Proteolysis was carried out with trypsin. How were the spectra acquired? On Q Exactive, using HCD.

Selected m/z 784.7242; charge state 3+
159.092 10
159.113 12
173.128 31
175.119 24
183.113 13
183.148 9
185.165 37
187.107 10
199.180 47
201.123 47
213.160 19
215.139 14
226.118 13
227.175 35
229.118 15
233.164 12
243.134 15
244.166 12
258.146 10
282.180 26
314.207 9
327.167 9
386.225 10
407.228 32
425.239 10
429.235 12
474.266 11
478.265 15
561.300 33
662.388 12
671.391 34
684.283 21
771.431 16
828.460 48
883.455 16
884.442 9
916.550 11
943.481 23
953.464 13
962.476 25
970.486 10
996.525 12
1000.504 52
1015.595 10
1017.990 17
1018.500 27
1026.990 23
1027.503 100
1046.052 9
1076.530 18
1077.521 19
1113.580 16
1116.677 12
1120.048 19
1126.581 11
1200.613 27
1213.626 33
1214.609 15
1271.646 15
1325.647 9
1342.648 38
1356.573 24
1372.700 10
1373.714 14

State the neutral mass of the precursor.
In daltons, 2351.151, from (m/z − 1.00728) × 3.

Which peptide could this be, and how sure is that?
{"LSVEGVEEHTASLGN[Deamidated]GPISALDR": "confident"}

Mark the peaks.
y10 at 1000.504, y8 at 828.460, b2 at 201.123, y5 at 561.300, a2 at 173.128, y20-NH3++ at 1018.500, y12 at 1200.613, b3-H2O at 282.180, y19++ at 962.476, y1 at 175.119, y20++ at 1026.990, y9 at 943.481, y22++ at 1120.048, y21++ at 1076.530, y20-H2O++ at 1017.990, y7 at 771.431, y11 at 1113.580, internal-VE at 229.118, y13 at 1271.646, y14 isotope at 1373.714, y19-H2O++ at 953.464, b2-H2O at 183.113, b4 at 429.235, internal-SV-CO at 159.113, y4 at 474.266, internal-SV at 187.107, y7++ at 386.225, y14 at 1372.700, internal-SLG at 258.146, y17++ at 884.442

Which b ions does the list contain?
b2 and b4.

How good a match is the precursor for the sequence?
Compared with the calculated m/z (784.7274), the error amounts to -4.1 ppm.

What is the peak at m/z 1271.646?
Ion y13 is the peak at m/z 1271.646: the last 13 residues (ASLGNGPISALDR), charge 1+.